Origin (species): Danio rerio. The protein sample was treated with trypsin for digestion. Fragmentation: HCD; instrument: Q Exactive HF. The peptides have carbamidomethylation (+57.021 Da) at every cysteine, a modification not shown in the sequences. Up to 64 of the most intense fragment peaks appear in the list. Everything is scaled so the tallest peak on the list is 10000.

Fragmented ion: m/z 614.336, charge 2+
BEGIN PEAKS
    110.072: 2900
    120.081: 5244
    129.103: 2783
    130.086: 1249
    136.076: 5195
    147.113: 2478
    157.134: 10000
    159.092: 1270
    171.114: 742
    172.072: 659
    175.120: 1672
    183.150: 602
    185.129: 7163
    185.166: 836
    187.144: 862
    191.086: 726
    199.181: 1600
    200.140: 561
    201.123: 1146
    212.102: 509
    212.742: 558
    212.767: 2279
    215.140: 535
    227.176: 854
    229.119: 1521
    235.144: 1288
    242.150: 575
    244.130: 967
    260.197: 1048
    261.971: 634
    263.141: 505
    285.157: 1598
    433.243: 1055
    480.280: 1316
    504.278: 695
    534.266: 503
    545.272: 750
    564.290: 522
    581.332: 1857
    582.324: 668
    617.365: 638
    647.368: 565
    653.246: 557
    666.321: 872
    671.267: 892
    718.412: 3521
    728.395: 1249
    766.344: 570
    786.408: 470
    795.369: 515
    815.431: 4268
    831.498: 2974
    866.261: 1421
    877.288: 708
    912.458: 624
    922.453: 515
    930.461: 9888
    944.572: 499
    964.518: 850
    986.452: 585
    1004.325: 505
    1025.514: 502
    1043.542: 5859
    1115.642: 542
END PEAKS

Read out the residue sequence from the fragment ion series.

The precursor appears at m/z 614.336 with charge 2+; its neutral mass is 1226.657 Da.

y series read C-terminus first; origin at water plus a proton (19.018):
y1 147.113: +128.095 = K
y2 260.197: +113.084 = L/I
y4 480.280: +220.083 = possibly G + Y (order not shown)
y5 581.332: +101.052 = T
y6 728.395: +147.063 = F
y7 815.431: +87.036 = S
y8 930.461: +115.030 = D
y9 1043.542: +113.081 = L/I
Mass difference, last y ion to MH+: 184.12 = possibly A + L/I (order not shown)

Sequence with mass gaps: [184.12]LDSFT[220.083]LK. Any L could be I.

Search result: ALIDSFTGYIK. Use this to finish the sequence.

- AL: calculated 184.121, observed 184.12
- GY: calculated 220.085, observed 220.083
Whole peptide: calculated 1226.655 Da, measured 1226.657.

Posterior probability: 0.99
Explained peaks:
- Imm-F, 120.08
- y1-18, 129.10
- y1-17, 130.09
- Imm-Y, 136.08
- y1, 147.11
- a2, 157.13
- b2, 185.13
- internal LI-28, 199.18
- internal ID-28, 201.12
- internal LI, 227.18
- internal ID, 229.12
- y2, 260.20
- y4, 480.28
- y5, 581.33
- y6, 728.40
- y7, 815.43
- y8, 930.46
- y9, 1043.54